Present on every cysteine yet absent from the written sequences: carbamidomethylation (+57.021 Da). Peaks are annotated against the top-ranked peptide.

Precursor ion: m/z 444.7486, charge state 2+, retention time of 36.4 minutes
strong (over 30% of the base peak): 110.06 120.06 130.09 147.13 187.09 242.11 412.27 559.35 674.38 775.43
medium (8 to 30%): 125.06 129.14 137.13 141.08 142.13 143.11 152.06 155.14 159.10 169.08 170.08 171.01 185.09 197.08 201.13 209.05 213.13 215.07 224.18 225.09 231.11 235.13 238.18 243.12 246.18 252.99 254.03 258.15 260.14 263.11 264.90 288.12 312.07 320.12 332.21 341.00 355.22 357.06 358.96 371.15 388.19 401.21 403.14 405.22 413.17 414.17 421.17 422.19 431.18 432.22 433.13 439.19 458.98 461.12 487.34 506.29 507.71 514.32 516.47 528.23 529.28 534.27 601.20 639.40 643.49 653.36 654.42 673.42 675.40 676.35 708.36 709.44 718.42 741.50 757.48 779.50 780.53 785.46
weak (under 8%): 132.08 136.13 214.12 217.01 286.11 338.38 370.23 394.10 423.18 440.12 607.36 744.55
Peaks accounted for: 155.14 (y1); 242.11 (y2); 355.22 (y3); 412.27 (y4); 559.35 (y5); 674.38 (y6); 775.43 (y7); 215.07 (b2); 534.27 (b5); 137.13 (y1-H2O); 224.18 (y2-H2O); 197.08 (b2-H2O); 312.07 (b3-H2O); 187.09 (a2); 120.06 (imm(F)); 413.17 (y4 M+1); 675.40 (y6 M+1)
Interpretation: LTDFGLSK(+8) (confidence 0.50); alternatively ITDFGLSK(+8) (confidence 0.50)
These differ only by I and L, which have the same mass.

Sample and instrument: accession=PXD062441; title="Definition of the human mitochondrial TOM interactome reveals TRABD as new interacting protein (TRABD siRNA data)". The specimen is from Homo sapiens. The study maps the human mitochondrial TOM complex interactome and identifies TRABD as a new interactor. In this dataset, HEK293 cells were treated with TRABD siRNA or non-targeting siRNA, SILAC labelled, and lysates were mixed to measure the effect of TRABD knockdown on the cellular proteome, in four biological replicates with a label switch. Experimental condition: strain: HEK293 Flp-In T-REx; material: whole cell lysate; medium: SILAC DMEM high glucose with 10% dialyzed FBS; time: 72 h after siRNA transfection; silac mix: TRABD siRNA versus non-targeting siRNA. Digestion was done with trypsin. Fragmentation was carried out by HCD, with Orbitrap Ascend as the instrument. Fragment masses are of low resolution, good to about 0.5 m/z.